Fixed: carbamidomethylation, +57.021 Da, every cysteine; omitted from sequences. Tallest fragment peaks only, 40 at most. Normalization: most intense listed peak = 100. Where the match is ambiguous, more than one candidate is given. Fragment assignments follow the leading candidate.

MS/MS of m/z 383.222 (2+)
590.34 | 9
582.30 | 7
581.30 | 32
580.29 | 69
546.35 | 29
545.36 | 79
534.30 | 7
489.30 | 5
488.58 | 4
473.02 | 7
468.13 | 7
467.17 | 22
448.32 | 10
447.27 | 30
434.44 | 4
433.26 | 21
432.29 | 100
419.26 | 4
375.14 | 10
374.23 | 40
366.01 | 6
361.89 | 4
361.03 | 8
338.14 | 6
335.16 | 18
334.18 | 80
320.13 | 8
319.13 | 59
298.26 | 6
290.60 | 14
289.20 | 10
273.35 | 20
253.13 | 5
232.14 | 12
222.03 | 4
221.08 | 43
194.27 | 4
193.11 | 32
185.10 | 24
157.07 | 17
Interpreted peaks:
  232.14 y2
  319.13 y3
  432.29 y4
  545.36 y5
  273.35 y5^2
  221.08 b2
  334.18 b3
  447.27 b4
  534.30 b5
  157.07 y1-H2O
  193.11 a2
  419.26 a4
  374.23 p-H2O^2
  433.26 y4 isotope
  448.32 b4 isotope
  546.35 y5 isotope
Proposed peptide: GYLLSGR (prob. 85%); else GYLISGR (prob. 10%)
Molecular formula: C34H56N10O10
Calculated mass: 764.4181 Da
Explained intensity: 66%
Bonds covered: 4 of 6
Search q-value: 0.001
Stretches of unproven order: G1-Y2, G6-R7

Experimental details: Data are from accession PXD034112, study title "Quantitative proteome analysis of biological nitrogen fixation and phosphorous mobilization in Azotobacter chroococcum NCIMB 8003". The protein sample was treated with trypsin for digestion. MS/MS on Orbitrap Fusion, fragmentation by CID. Fragment masses are of low resolution, good to about 0.5 m/z.